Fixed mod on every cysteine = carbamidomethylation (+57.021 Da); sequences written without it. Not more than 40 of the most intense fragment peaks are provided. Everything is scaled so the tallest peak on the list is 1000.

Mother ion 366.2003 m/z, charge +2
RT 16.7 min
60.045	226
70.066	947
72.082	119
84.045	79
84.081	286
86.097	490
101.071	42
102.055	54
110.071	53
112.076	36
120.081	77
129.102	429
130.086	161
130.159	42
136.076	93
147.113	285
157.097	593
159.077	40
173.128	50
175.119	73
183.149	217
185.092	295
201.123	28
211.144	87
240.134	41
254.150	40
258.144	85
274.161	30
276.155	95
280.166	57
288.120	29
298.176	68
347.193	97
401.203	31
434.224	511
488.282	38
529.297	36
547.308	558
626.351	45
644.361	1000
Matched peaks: [(147.113, "y(1) +K"), (276.155, "y(2) +E"), (347.193, "y(3) +A"), (434.224, "y(4) +S"), (547.308, "y(5) +L"), (274.161, "y(5)^2"), (644.361, "y(6) +P"), (185.092, "b(2) +SP"), (298.176, "b(3) +L"), (129.102, "y(1)-H2O"), (130.086, "y(1)-NH3"), (258.144, "y(2)-H2O"), (529.297, "y(5)-H2O"), (626.351, "y(6)-H2O"), (280.166, "b(3)-H2O"), (60.045, "a(1)"), (157.097, "a(2)"), (159.077, "internal SA"), (173.128, "internal LS-CO"), (183.149, "internal PL-CO"), (201.123, "internal LS"), (211.144, "internal PL"), (288.120, "internal SAE"), (401.203, "internal LSAE"), (70.066, "immonium P"), (84.045, "immonium E-H2O"), (84.081, "immonium K-NH3"), (86.097, "immonium L/I"), (102.055, "immonium E")]
Plausible peptides:
1. SPLSAEK	99%
Precursor error: -0.1 ppm | Explained intensity: 91% | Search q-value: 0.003 | Species: Homo sapiens | Termini: one end was not made by the enzyme | Order not shown by the fragments: none

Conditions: Sample source (organism): Homo sapiens. For digestion, trypsin was used. The mass spectrometer used was Q Exactive, with HCD as the fragmentation method.